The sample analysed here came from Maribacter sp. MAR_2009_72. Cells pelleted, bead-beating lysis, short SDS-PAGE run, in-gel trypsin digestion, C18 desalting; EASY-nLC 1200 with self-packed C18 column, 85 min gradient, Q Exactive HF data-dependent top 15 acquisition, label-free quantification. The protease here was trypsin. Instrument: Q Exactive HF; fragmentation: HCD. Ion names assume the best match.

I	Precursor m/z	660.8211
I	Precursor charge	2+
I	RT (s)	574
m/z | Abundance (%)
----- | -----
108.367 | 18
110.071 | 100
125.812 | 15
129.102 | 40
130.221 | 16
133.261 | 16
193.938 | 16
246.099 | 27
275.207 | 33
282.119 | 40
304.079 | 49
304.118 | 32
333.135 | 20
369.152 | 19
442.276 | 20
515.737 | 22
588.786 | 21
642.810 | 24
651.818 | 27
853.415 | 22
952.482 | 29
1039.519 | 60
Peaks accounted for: 110.071 immonium H, 1039.519 y8, 129.102 y1-H2O, 282.119 b3, 275.207 y2, 952.482 y7, 651.818 p-H2O 2+, 853.415 y6, 588.786 y9 2+, 369.152 b4
Assignment: GSHSVDYYHKK
How sure: very strong, 99%
Theoretical neutral mass: 1319.6258 Da
Error: +1.4 ppm
Bonds covered: 5 of 10
Measured neutral mass: 1319.628 Da